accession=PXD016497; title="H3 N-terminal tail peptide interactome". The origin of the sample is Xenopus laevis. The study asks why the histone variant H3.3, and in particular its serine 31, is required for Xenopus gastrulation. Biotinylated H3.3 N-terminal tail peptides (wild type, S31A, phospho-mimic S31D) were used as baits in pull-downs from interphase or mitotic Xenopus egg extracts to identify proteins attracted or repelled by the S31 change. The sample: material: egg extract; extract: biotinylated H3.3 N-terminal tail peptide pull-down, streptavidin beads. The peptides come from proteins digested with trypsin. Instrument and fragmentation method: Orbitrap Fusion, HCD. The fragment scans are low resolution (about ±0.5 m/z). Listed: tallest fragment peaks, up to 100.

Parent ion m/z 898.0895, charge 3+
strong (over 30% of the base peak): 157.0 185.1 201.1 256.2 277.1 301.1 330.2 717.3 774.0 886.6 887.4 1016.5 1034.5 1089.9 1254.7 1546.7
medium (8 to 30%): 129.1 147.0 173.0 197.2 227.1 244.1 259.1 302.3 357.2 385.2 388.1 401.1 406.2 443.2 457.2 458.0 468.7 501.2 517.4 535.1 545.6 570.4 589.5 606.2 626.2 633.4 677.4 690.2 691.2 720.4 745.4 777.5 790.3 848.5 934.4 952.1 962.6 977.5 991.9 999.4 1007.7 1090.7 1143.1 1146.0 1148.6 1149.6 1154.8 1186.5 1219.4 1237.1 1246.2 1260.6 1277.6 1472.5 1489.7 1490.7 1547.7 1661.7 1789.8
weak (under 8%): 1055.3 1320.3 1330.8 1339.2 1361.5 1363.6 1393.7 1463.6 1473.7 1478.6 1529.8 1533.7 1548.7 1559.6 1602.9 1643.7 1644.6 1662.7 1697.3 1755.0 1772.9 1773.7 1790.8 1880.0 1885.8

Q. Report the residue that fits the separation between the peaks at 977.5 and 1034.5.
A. Difference 57.0, in line with glycine (G) (residue mass 57.0).

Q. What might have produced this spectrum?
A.
- ALAEEFEIQDGPDENGEMFLRPGK [very strong]

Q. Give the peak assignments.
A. 157.0 -> a2, 185.1 -> b2, 774.0 -> y14++, 301.1 -> y3, 886.6 -> y16-H2O++, 1016.5 -> y18++, 1089.9 -> y19++, 1254.7 -> y22++, 1546.7 -> y14, 717.3 -> y6, 1034.5 -> y9, 256.2 -> b3, 848.5 -> y7, 745.4 -> y13++, 952.1 -> y17++, 1148.6 -> y10, 1154.8 -> y20++, 457.2 -> y4, 1489.7 -> y13, 1219.4 -> y21++, 570.4 -> y5, 1661.7 -> y15, 790.3 -> b7, 1277.6 -> y11, 1149.6 -> y10 isotope, 385.2 -> b4, 977.5 -> y8, 1186.5 -> b11-NH3, 1547.7 -> y14 isotope, 357.2 -> a4, 633.4 -> a6, 1789.8 -> y16, 1260.6 -> y11-NH3, 458.0 -> y4 isotope, 147.0 -> y1, 1490.7 -> y13 isotope, 1662.7 -> y15 isotope, 1643.7 -> y15-H2O, 1529.8 -> y14-NH3, 1644.6 -> y15-H2O isotope, 1790.8 -> y16 isotope, 1885.8 -> y17-NH3

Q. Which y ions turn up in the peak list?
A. y1, y3, y4, y5, y6, y7, y8, y9, y10, y11, y13, y14, y15, y16, y17, y18, y19, y20, y21 and y22.

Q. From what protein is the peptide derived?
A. Cytochrome c1, heme protein, mitochondrial (cyc1.L, Q7ZX80), residues 131 to 154; it is shared, with other genes numbering 1.

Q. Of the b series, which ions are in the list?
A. b2, b3, b4 and b7.

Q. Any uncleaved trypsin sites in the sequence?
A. No.